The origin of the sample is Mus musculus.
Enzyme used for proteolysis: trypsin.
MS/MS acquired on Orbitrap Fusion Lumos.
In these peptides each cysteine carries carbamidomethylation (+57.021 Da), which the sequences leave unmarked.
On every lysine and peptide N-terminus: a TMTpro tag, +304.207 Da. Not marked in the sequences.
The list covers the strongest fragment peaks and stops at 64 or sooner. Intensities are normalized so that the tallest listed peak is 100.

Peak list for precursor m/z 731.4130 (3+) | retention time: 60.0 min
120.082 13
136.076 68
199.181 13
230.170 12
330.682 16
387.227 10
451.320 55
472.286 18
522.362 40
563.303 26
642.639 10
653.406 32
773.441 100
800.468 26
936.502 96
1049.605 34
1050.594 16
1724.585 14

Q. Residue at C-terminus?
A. Lysine (K)

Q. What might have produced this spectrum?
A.
#1 EEPIYIITEFMAK | very high, 99%

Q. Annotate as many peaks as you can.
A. 120.082 F immonium | 136.076 Y immonium | 451.320 y1+ | 522.362 y2+ | 563.303 b2+ | 653.406 y3+ | 773.441 b4+ | 800.468 y4+ | 936.502 b5+ | 1049.605 b6+

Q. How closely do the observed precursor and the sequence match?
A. Against the calculated m/z of 731.4105, the error is +3.5 ppm.

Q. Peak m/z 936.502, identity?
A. The peak at m/z 936.502 comes from b5+, that is, the first 5 residues (EEPIY), charge 1+.

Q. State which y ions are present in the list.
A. y1, y2, y3 and y4.